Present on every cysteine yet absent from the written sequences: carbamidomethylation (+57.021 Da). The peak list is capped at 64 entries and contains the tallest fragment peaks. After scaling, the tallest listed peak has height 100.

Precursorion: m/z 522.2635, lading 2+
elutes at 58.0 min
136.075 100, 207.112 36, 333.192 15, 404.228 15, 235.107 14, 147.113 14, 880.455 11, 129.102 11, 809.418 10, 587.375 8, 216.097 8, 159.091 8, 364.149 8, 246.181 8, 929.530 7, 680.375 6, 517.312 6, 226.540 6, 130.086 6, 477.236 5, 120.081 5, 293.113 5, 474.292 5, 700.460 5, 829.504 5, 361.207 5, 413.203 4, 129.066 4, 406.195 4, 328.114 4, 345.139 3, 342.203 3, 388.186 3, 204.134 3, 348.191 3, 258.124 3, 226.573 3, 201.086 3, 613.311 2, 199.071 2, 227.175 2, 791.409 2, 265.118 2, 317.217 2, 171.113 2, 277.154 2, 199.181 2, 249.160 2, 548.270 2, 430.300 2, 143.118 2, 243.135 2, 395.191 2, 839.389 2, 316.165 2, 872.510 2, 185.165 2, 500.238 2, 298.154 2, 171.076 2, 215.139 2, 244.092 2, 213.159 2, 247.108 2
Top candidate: YAEYIAWK
P(correct): 99%
Intensity explained: 70%; Bond coverage: 7 of 7; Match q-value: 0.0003
What each peak is: y1 (147.113), y2 (333.192), y3 (404.228), y4 (517.312), y5 (680.375), y6 (809.418), y7 (880.455), b2 (235.107), b3 (364.149), y1-H2O (129.102), y1-NH3 (130.086), y2-NH3 (316.165), y6-H2O (791.409), a2 (207.112), int AE (201.086), int YI-CO (249.160), int AW (258.124), int EY-CO (265.118), int YI (277.154), int EY (293.113), int YIA (348.191), int EYI-H2O (388.186), int EYI (406.195), int AEYI (477.236), imm(Y) (136.075), imm(W) (159.091)
Likely also present: IGDEVVLIGK/2 at m/z 521.81, with b2 (171.113), y2 (204.134), y3 (317.217), y4 (430.300), y8 (872.510), y9 (929.530)

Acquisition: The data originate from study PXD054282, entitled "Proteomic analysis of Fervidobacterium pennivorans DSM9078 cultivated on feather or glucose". The analysed material came from Fervidobacterium pennivorans DSM 9078. The sample: strain: DSM 9078; genome: CP003260. Digestion enzyme: trypsin. The data come from Orbitrap Exploris 480.